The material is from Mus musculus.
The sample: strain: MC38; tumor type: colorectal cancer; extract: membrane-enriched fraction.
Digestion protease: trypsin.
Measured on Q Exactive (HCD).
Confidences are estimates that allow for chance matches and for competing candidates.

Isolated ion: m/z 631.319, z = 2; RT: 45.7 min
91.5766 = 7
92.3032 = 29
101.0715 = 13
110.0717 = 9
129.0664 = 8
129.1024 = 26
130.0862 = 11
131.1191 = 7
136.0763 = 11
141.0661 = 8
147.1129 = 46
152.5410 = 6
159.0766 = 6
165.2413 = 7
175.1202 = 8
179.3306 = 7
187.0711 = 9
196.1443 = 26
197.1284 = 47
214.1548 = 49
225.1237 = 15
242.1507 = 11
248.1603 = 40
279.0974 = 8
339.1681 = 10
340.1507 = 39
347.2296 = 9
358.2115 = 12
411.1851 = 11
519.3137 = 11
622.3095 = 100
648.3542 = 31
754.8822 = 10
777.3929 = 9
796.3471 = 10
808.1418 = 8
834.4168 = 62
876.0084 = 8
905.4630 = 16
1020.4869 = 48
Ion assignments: 147.1129 -> y1; 248.1603 -> y2; 347.2296 -> y3; 519.3137 -> y5; 648.3542 -> y6; 777.3929 -> y7; 834.4168 -> y8; 905.4630 -> y9; 1020.4869 -> y10; 242.1507 -> b2; 129.1024 -> y1-18; 130.0862 -> y1-17; 225.1237 -> b2-17; 339.1681 -> b3-18; 340.1507 -> b3-17; 411.1851 -> b4-17; 796.3471 -> b8-18; 101.0715 -> a1; 214.1548 -> a2; 622.3095 -> p-18(2+); 129.0664 -> internal-AG; 159.0766 -> internal-DA-28; 187.0711 -> internal-DA
Candidate: QLDAGEEATVTK (secure)
Calculated monoisotopic mass: 1260.6198 Da | Bonds covered: 9 of 11 | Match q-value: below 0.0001 | Neutral mass: 1260.623 Da